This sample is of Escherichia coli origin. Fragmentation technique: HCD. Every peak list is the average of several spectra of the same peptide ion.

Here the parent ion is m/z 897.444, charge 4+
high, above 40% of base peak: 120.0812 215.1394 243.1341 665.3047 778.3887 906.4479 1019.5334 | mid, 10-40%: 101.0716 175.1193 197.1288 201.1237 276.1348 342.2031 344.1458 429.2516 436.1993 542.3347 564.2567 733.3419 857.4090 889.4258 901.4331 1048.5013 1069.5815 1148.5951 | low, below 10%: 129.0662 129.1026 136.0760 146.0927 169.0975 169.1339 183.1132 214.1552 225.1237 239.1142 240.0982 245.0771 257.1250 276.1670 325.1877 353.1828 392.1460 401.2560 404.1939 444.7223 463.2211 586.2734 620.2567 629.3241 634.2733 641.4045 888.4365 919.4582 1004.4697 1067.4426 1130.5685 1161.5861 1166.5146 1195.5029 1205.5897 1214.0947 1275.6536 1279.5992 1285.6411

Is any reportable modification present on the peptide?
Yes, this peptide has carbamidomethylation on C28.

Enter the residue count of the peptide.
Length: 30 residues.

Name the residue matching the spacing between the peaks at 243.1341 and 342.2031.
Gap of 99.0690 observed, consistent with residue mass 99.0684 for valine (V).

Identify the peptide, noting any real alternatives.
IEVEDFPAFILVDDKGNDFFQQIQLTQC[Carbamidomethyl]TR [near certain, 99%]

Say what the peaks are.
101.0716 imm(Q), 120.0812 imm(F), 169.0975 internal PA, 175.1193 y1, 215.1394 a2, 225.1237 b2-18, 243.1341 b2, 245.0771 internal ED, 257.1250 internal QQ, 276.1348 internal FQ, 276.1670 y2, 342.2031 b3, 344.1458 internal VED, 392.1460 internal EDF, 404.1939 internal FQQ, 429.2516 internal PAFI, 436.1993 y3, 444.7223 y7-18^2, 542.3347 internal PAFIL, 564.2567 y4, 586.2734 b5, 629.3241 y10-18^2, 641.4045 internal PAFILV, 665.3047 y5, 733.3419 b6, 778.3887 y6, 888.4365 y7-18, 889.4258 y7-17, 901.4331 b8, 906.4479 y7, 1019.5334 y8, 1048.5013 b9, 1130.5685 y9-17, 1161.5861 b10, 1275.6536 y10

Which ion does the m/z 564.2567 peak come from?
mz=564.2567; ion=y4; description=the last 4 residues (QCTR), charge 1+